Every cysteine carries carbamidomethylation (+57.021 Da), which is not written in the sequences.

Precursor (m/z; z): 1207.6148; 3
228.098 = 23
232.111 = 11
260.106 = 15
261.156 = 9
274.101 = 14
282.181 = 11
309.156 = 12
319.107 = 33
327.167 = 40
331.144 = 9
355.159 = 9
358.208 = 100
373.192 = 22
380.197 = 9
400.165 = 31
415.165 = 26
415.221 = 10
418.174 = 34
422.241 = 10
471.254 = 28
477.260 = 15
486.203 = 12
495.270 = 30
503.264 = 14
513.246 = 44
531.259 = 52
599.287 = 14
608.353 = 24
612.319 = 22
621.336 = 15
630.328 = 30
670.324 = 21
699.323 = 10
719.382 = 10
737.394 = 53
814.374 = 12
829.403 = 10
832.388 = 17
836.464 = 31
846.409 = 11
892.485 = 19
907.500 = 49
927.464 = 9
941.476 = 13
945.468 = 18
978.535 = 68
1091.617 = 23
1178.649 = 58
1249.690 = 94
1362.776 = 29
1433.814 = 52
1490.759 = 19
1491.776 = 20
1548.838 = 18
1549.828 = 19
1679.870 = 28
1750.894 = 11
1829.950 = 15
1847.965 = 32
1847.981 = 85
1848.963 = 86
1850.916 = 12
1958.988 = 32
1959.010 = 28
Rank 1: SACVLVSDILGSATGDVQPAMDAIASLAAVELHPGGK - 99%
Chemical formula: C155H258N42O53S2; Monoisotopic mass: 3619.8226 Da; Explained intensity: 69%; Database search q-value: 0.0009; Precursor neutral mass: 3619.823 Da
Assigned peaks: y3 (261.16); y4 (358.21); y5 (495.27); y6 (608.35); y7 (737.39); y8 (836.46); y9 (907.50); y10 (978.54); y11 (1091.62); y12 (1178.65); y13 (1249.69); y14 (1362.78); y15 (1433.81); y16 (1548.84); y17 (1679.87); y19 (1847.97); b3 (319.11); b4 (418.17); b5 (531.26); b6 (630.33); b8 (832.39); b9 (945.47); y7-H2O (719.38); y19-H2O (1829.95); y20-NH3 (1959.01); b4-H2O (400.17); b5-H2O (513.25); b6-H2O (612.32); b8-H2O (814.37); b9-H2O (927.46); a5 (503.26); int. CV-CO (232.11); int. CV (260.11); int. TGD (274.10); int. ACV (331.14); int. CVL (373.19); int. PAMD (415.17); int. LVSD (415.22); int. PAMDA (486.20); int. PAMDAI (599.29)

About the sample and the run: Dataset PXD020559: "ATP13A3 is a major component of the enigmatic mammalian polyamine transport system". The sample under study is from Cricetulus griseus. Digestion of the proteins employed trypsin. Data were collected on Q Exactive HF. Charge deconvolution was applied to those fragments whose charge was readable.